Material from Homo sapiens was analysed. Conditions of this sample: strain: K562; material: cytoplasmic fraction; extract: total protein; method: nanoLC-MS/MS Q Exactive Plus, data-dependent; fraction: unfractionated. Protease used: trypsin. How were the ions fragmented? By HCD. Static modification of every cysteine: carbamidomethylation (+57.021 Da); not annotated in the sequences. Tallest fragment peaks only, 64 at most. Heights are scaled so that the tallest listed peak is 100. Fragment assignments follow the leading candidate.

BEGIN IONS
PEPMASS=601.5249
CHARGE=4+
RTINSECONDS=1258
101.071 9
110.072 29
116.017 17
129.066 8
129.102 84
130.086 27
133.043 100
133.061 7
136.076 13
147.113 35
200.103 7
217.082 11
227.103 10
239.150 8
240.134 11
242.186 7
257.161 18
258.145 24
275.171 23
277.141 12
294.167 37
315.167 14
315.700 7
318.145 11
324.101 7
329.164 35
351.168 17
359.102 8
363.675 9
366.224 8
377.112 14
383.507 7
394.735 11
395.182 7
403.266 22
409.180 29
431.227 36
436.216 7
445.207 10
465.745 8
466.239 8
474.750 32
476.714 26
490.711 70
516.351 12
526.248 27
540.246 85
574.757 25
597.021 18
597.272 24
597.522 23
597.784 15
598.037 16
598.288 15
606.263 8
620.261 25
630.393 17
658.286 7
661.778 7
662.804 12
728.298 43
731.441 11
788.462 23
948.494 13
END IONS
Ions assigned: 147.113 y1 +K; 275.171 y2 +Q; 403.266 y3 +K; 516.351 y4 +L; 630.393 y5 +N; 315.700 y5 2+; 731.441 y6 +T; 366.224 y6 2+; 788.462 y7 +G; 394.735 y7 2+; 948.494 y8 +C; 474.750 y8 2+; 662.804 y11 2+ +CTD; 658.286 y16 3+; 294.167 b2 +HR; 431.227 b3 +H; 329.164 b5 2+ +PE; 409.180 b6 2+ +C; 490.711 b7 2+ +Y; 540.246 b8 2+ +V; 620.261 b9 2+ +C; 728.298 b11 2+ +TD; 129.102 y1-H2O; 130.086 y1-NH3; 257.161 y2-H2O; 258.145 y2-NH3; 465.745 y8-H2O 2+; 466.239 y8-NH3 2+; 277.141 b2-NH3; 661.778 b10-H2O 2+; 597.021 p-H2O 4+; 597.272 p-NH3 4+; 217.082 internal TD; 227.103 internal PE; 242.186 internal LK; 324.101 internal CY; 359.102 internal CTD-H2O; 377.112 internal CTD; 101.071 Q immonium; 110.072 H immonium; 133.043 C(cam) immonium; 136.076 Y immonium; 597.522 p-NH3 4+ M+1
Candidate peptides:
1. HRHPECYVCTDCGTNLKQK	0.99
Chemical formula: C98H155N33O32S3; Theoretical neutral mass: 2402.0678 Da; Mass error: +1.1 ppm; From protein: PDZ and LIM domain protein 1 (PDLIM1, O00151); Position in protein: 278-296; Taxon: Homo sapiens; Observed mass: 2402.070 Da; Stretches of unproven order: H1-R2, P4-E5, T10-D11